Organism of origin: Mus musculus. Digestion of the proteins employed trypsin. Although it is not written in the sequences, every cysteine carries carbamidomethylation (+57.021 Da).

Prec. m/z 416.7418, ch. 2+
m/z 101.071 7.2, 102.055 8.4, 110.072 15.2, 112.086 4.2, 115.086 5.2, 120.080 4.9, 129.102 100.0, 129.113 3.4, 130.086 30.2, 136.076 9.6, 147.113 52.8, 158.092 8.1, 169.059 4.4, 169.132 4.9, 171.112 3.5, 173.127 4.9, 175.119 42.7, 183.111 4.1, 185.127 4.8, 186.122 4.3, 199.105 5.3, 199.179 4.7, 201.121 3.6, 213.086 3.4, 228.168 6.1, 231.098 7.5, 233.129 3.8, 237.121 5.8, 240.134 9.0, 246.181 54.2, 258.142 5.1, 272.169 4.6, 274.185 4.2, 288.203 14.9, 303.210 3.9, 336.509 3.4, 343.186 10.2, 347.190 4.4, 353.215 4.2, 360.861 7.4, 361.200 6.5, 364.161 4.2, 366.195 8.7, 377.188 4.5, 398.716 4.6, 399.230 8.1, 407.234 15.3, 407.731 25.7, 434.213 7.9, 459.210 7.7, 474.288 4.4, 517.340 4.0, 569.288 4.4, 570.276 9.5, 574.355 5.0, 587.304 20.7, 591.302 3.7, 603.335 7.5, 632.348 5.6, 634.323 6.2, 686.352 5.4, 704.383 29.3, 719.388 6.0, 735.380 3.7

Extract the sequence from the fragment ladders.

The precursor at m/z 416.7418, charge 2+, has a neutral mass of 831.469 Da.

y ladder, starting at 19.018 for water plus a proton, read from the C-terminus:
y1 147.113: +128.095 = K
y2 246.181: +99.068 = V
y4 474.288: +228.107 = a gap that fits D + L/I, or E + V, or M + P (order open)
y5 603.335: +129.047 = E
y6 704.383: +101.048 = T
From the final y ion to the whole peptide (MH+): 128.09 = K

What the steps support is KTE<gap 228.107>VK; they leave the rest open.

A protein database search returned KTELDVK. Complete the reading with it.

The gap of 228.107 is LD, calculated 228.111.
Whole peptide: calculated 831.470 Da, measured 831.469.

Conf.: firm, 99%
Fragment assignments: 129.102 [y(1)-H2O], 246.181 [y(2)], 147.113 [y(1)], 130.086 [y(1)-NH3], 704.383 [y(6)], 587.304 [b(5)], 570.276 [b(5)-NH3], 102.055 [imm E], 459.210 [int(TELD)], 603.335 [y(5)], 228.168 [y(2)-H2O], 569.288 [b(5)-H2O], 474.288 [y(4)]